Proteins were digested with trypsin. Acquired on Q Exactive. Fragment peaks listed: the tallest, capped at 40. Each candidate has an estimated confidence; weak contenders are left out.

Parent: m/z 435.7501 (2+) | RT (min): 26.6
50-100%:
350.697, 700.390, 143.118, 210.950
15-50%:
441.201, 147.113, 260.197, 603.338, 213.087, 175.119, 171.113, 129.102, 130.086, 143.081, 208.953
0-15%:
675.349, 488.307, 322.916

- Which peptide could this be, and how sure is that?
  VAPDVELK
Match probability: 0.98

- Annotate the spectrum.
  y1-18 at 129.102, y1-17 at 130.086, a2 at 143.118, y1 at 147.113, b2 at 171.113, internal PD at 213.087, y2 at 260.197, y6^2+ at 350.697, internal PDVE at 441.201, y4 at 488.307, y5 at 603.338, y6 at 700.390

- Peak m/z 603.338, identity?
  mz=603.338; ion=y5; description=the last 5 residues (DVELK), charge 1+

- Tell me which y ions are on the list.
  y1, y2, y4, y5 and y6.